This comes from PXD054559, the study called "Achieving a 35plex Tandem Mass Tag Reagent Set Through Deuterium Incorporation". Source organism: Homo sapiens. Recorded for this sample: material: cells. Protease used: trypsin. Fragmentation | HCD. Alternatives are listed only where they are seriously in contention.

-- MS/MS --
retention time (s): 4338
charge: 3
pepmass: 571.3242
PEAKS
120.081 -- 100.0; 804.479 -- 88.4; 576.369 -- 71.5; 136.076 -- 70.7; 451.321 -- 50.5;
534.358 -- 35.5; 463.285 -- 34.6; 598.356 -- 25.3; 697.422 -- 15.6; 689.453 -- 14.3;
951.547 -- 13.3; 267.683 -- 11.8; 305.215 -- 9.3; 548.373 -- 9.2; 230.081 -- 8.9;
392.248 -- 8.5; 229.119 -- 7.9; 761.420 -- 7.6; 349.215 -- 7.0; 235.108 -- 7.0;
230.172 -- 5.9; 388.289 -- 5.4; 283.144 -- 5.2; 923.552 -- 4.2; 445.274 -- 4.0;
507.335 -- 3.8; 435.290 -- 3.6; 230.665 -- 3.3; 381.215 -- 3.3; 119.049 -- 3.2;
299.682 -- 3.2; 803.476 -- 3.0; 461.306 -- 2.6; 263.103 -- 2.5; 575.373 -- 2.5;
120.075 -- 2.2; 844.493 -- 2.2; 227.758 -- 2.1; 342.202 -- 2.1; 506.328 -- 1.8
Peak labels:
| m/z | ion |
|---|---|
| 120.08 | Imm-F |
| 136.08 | Imm-Y |
| 229.12 | internal LD |
| 235.11 | internal DF-CO |
| 263.10 | internal DF |
| 267.68 | y2-CH4SO++ |
| 299.68 | y2++ |
| 305.22 | intact tag |
| 342.20 | internal LLD |
| 349.22 | y3-CH4SO++ |
| 381.22 | y3++ |
| 392.25 | b1+ |
| 435.29 | a2+ |
| 445.27 | b2-H2O+ |
| 451.32 | y1+ |
| 463.29 | b2+ |
| 534.36 | y2-CH4SO+ |
| 548.37 | a3+ |
| 576.37 | b3+ |
| 598.36 | y2+ |
| 689.45 | b4+ |
| 697.42 | y3-CH4SO+ |
| 761.42 | y3+ |
| 804.48 | b5+ |
| 844.49 | y4-CH4SO+ |
| 923.55 | a6+ |
| 951.55 | b6+ |
Best candidate: [+304.2071]-SALLDFYM[+15.9949]K[+304.2071], confident, 99%
Modified residues: a TMTpro tag on the N-terminus, oxidation on M8 and a TMTpro tag on K9
Chemical formula: C67[13C]14H128N12[15N]4O21S
Theoretical neutral mass: 1710.9512 Da
Share of listed intensity explained: 92%
Cleavages seen: 8 of 8
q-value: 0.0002
Protein: Stalled ribosome sensor GCN1 (GCN1, Q92616)
Location: 221-229
Protein's organism: Homo sapiens